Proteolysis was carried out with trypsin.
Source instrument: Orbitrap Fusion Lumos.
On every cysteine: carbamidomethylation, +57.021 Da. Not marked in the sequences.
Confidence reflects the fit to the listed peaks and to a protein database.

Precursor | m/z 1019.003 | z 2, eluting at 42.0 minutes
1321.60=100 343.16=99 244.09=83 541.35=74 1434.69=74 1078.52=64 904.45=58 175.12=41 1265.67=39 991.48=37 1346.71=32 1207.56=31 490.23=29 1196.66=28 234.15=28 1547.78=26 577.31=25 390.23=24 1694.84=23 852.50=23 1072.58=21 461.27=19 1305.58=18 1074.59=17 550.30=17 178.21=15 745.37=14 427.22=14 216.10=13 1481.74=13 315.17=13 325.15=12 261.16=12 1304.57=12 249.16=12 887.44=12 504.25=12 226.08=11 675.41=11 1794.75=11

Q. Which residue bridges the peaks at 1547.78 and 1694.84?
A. For a gap of 147.06, the match is phenylalanine (F), with residue mass 147.07.

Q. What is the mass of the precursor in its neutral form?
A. 2035.991 Da, the result of (m/z minus 1.00728) times 2.

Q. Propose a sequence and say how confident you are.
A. NEVFLLNESSPQEFIDR, confident

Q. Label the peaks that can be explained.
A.
  175.12 y(1)
  216.10 a(2)
  226.08 b(2)-18
  244.09 b(2)
  261.16 FL internal
  315.17 a(3)
  325.15 b(3)-18
  343.16 b(3)
  490.23 b(4)
  550.30 y(4)
  904.45 y(7)
  991.48 y(8)
  1078.52 y(9)
  1207.56 y(10)
  1304.57 y(11)-17
  1305.58 y(11)-17 iso1
  1321.60 y(11)
  1434.69 y(12)
  1547.78 y(13)
  1694.84 y(14)

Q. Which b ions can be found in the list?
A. b2, b3 and b4.

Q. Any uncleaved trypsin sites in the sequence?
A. Missed sites: 0.